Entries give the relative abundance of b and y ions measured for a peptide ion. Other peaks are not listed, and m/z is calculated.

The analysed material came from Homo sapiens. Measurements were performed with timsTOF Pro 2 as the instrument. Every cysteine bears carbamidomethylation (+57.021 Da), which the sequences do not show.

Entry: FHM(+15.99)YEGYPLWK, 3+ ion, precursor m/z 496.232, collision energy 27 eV
272.168, 76 y4^2
285.135, 66 b2
333.192, 100 y2
432.170, 86 b3
446.276, 53 y3
543.329, 82 y4
595.233, 24 b4
724.276, 28 b5
763.414, 27 y6
781.297, 53 b6
944.361, 29 b7

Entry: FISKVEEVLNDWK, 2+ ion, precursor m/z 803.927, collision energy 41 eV
261.160, 9 b2
333.192, 20 y2
448.219, 29 y3
476.287, 100 b4
562.262, 14 y4
575.355, 18 b5
675.346, 20 y5
704.398, 9 b6
774.414, 20 y6
903.457, 9 y7
932.509, 21 b8
1032.500, 32 y8
1131.568, 11 y9
1159.636, 25 b10
1274.663, 9 b11
1346.695, 22 y11

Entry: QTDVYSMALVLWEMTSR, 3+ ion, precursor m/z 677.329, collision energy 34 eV
461.726, 58 y7^2
494.239, 100 y4
607.272, 34 b5
623.282, 29 y5
809.361, 28 y6
922.445, 61 y7
1205.635, 25 y10

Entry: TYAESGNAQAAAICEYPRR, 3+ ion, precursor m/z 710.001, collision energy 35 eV
265.118, 60 b2
465.198, 44 b4
532.769, 53 y8^2
552.230, 26 b5
568.287, 25 y9^2
591.336, 57 y4
603.806, 33 y10^2
667.835, 13 y11^2
703.354, 84 y12^2
760.375, 47 y13^2
788.886, 91 y14^2
832.402, 84 y15^2
896.923, 79 y16^2
932.442, 100 y17^2
993.493, 97 y7
1013.974, 24 y18^2
1064.531, 62 y8
1206.605, 13 y10

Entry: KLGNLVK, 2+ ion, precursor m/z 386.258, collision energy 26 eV
299.208, 100 b3
359.265, 97 y3
413.251, 85 b4
473.308, 13 y4
526.335, 11 b5
530.330, 57 y5
625.403, 68 b6
643.414, 69 y6

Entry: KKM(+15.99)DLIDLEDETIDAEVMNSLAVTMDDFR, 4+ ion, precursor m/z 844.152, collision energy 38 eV
322.187, 48 y2
430.731, 100 b7^2
437.214, 66 y3
442.203, 31 y7^2
551.794, 31 b9^2
552.241, 46 y4
609.308, 47 b10^2
673.829, 41 b11^2
683.282, 30 y5
745.428, 46 b6
780.895, 31 b13^2
784.329, 65 y6
883.398, 44 y7
938.448, 85 b16^2
954.435, 78 y8
987.982, 48 b17^2
1053.503, 12 b18^2
1067.519, 30 y9
1102.581, 31 b9
1154.040, 70 b20^2
1154.551, 59 y10
1210.582, 11 b21^2
1295.635, 59 b23^2

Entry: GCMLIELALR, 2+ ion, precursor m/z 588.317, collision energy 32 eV
218.059, 35 b2
288.203, 11 y2
349.100, 95 b3
359.240, 23 y3
472.324, 38 y4
575.268, 20 b5
601.367, 100 y5
714.451, 61 y6
827.535, 52 y7
958.575, 47 y8

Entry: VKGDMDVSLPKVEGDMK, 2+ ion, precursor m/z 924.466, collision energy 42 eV
531.260, 79 b5
579.244, 100 y5
646.286, 25 b6
678.313, 87 y6
745.355, 19 b7
903.460, 19 y8
945.471, 68 b9
1103.577, 23 y10
1620.761, 25 y15